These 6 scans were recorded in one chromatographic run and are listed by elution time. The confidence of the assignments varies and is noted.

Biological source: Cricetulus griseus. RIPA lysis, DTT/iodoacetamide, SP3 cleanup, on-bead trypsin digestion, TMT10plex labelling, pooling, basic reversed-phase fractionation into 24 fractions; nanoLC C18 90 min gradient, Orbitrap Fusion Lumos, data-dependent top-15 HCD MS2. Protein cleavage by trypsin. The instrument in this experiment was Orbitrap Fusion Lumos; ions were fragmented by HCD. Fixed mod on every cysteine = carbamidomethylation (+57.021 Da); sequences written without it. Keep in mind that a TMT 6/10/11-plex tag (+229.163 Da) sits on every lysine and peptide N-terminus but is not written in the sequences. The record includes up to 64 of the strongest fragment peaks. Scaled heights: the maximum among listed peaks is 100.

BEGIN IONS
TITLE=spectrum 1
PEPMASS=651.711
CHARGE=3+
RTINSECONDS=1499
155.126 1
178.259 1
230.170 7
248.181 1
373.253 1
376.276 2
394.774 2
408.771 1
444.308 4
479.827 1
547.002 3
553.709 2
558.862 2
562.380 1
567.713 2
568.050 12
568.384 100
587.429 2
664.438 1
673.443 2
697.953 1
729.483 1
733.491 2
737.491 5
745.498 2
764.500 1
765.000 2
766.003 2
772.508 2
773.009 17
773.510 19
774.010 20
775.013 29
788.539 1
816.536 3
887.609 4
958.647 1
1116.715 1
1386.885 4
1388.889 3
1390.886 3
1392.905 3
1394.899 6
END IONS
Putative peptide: unidentified
Precursor neutral mass: 1952.111 Da

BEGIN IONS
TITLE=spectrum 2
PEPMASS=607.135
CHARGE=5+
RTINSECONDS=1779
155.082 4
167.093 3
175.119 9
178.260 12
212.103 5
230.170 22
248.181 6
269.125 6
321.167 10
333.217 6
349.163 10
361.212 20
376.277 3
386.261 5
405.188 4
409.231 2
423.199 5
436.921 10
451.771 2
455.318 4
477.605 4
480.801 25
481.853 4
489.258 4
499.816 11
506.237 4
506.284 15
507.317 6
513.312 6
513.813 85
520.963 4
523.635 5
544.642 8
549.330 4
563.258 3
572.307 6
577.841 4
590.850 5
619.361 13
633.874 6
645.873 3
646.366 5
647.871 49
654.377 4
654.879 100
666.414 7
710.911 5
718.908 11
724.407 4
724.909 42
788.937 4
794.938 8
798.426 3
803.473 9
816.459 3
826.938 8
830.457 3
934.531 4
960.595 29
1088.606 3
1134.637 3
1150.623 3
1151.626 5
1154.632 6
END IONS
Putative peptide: MPGGPKPGGGPGM[Oxidation]GAPGGHPKPPHR
Confidence in the match: 0.99
Close rivals: none
Theoretical neutral mass: 3030.6365 Da
Cleavages seen: 16 of 24
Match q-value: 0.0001
Precursor neutral mass: 3030.639 Da
Peak labels: 654.879 [y10 2+]; 513.813 [b6 2+]; 647.871 [b10 2+]; 724.909 [b12 2+]; 960.595 [y6]; 480.801 [y6 2+]; 230.170 [tag ion]; 361.212 [b1]; 506.284 [y4]; 619.361 [b9 2+]; 718.908 [y12 2+]; 436.921 [y10 3+]; 349.163 [PGGH internal]; 175.119 [y1]; 803.473 [PGGHPK internal]; 826.938 [b14 2+]; 666.414 [PGGPK internal]; 269.125 [PGGG internal]; 572.307 [b4]; 333.217 [a1]; 590.850 [b8 2+]; 212.103 [PGG internal]; 423.199 [PGGGPG internal]; 646.366 [y10-NH3 2+]; 577.841 [y8 2+]; 489.258 [y4-NH3]; 549.330 [y7 2+]; 155.082 [PG internal]; 455.318 [PK internal]; 798.426 [b13 2+]; 409.231 [y3]

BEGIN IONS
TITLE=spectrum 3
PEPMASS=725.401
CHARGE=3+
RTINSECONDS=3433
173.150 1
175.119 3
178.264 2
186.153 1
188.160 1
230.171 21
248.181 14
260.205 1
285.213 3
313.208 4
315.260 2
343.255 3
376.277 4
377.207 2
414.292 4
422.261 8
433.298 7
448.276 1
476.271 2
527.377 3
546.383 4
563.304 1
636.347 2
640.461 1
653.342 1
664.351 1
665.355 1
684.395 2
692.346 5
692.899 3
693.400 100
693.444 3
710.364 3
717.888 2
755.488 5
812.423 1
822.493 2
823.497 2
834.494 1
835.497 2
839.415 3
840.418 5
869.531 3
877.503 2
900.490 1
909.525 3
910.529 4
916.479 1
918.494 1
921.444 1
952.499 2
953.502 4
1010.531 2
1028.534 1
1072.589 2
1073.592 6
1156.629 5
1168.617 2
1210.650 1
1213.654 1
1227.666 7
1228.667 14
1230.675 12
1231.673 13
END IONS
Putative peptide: no reliable match
Precursor neutral mass: 2173.181 Da

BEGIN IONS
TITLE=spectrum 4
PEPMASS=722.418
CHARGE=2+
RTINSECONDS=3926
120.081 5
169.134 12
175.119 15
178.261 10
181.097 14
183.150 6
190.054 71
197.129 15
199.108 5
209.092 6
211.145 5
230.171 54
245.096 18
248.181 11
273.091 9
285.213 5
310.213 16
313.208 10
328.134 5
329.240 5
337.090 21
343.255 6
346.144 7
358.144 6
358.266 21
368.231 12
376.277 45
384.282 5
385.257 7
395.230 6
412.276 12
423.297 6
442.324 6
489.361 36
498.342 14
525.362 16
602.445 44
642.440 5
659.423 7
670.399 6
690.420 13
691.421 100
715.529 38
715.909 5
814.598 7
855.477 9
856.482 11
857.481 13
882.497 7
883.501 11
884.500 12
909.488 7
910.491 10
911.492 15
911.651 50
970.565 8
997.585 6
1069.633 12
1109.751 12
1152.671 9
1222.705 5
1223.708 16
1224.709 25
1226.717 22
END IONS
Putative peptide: M[Oxidation]VLPMELPIR
Confidence in the match: 0.85
Close rivals: none
Theoretical neutral mass: 1442.8192 Da
Cleavages seen: 4 of 9
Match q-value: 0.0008
Precursor neutral mass: 1442.821 Da
Peak labels: 230.171 [tag ion]; 525.362 [b3-CH4SO]; 175.119 [y1]; 498.342 [y4]; 690.420 [precursor-CH4SO 2+]; 412.276 [b2-CH4SO]; 368.231 [y3-NH3]; 855.477 [y7]; 882.497 [b6-CH4SO]; 385.257 [y3]

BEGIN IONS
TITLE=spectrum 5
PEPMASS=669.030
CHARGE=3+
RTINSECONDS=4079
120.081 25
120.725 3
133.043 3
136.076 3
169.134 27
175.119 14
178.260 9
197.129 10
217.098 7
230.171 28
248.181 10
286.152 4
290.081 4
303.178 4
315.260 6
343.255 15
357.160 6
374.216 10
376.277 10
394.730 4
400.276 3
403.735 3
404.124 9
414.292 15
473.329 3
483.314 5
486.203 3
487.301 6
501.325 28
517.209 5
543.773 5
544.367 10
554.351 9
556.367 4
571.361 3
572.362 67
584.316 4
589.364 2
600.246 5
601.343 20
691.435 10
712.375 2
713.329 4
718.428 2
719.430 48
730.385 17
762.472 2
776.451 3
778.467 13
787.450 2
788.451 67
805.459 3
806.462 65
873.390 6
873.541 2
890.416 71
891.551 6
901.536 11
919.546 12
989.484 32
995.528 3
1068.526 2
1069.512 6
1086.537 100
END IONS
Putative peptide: LASAFSLPVCENLAQR
Confidence in the match: 0.99
Close rivals: none
Theoretical neutral mass: 2004.0665 Da
Cleavages seen: 15 of 15
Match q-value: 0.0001
Precursor neutral mass: 2004.068 Da
Peak labels: 1086.537 [y9]; 890.416 [y7]; 788.451 [b6-H2O]; 572.362 [b4]; 806.462 [b6]; 719.430 [b5]; 989.484 [y8]; 501.325 [b3]; 230.171 [tag ion]; 169.134 [PV-CO internal]; 120.081 [imm(F)]; 601.343 [y5]; 730.385 [y6]; 343.255 [b1]; 414.292 [b2]; 175.119 [y1]; 778.467 [a6]; 919.546 [b7]; 901.536 [b7-H2O]; 691.435 [a5]; 197.129 [PV internal]; 374.216 [y3]; 544.367 [a4]; 404.124 [CEN internal]; 554.351 [b4-H2O]; 891.551 [a7]; 1069.512 [y9-NH3]; 487.301 [y4]; 873.390 [y7-NH3]; 315.260 [a1]; 357.160 [PVC internal]; 483.314 [b3-H2O]; 543.773 [y9 2+]; 517.209 [CENL internal]; 600.246 [PVCEN internal]; 290.081 [CE internal]; 286.152 [y2-NH3]; 303.178 [y2]; 713.329 [PVCENL internal]; 584.316 [y5-NH3]; 133.043 [imm(C(cam))]; 486.203 [PVCE internal]; 473.329 [a3]; 712.375 [y6-H2O]; 1068.526 [y9-H2O]

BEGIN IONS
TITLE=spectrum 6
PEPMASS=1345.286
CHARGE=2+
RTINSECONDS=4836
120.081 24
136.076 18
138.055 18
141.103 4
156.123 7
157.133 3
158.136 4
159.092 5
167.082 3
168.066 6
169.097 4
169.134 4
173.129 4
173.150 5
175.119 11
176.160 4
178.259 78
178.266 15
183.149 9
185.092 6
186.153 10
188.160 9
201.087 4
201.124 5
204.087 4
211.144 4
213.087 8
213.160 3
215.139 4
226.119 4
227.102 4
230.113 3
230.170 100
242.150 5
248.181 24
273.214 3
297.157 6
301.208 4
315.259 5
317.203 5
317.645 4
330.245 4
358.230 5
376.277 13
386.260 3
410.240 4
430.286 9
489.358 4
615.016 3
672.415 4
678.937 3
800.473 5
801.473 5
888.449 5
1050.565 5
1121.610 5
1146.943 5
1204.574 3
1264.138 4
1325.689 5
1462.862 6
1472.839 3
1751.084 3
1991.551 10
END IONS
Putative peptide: SLIEQYSAPLPQAIFLELAK
Confidence in the match: 0.90
Close rivals: none
Theoretical neutral mass: 2688.5508 Da
Cleavages seen: 7 of 19
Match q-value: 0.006
Precursor neutral mass: 2688.557 Da
Peak labels: 230.170 [tag ion]; 120.081 [imm(F)]; 136.076 [imm(Y)]; 376.277 [y1]; 430.286 [b2]; 1121.610 [b8]; 1050.565 [b7]; 801.473 [b5 isotope]; 800.473 [b5]; 317.203 [b1]; 672.415 [b4]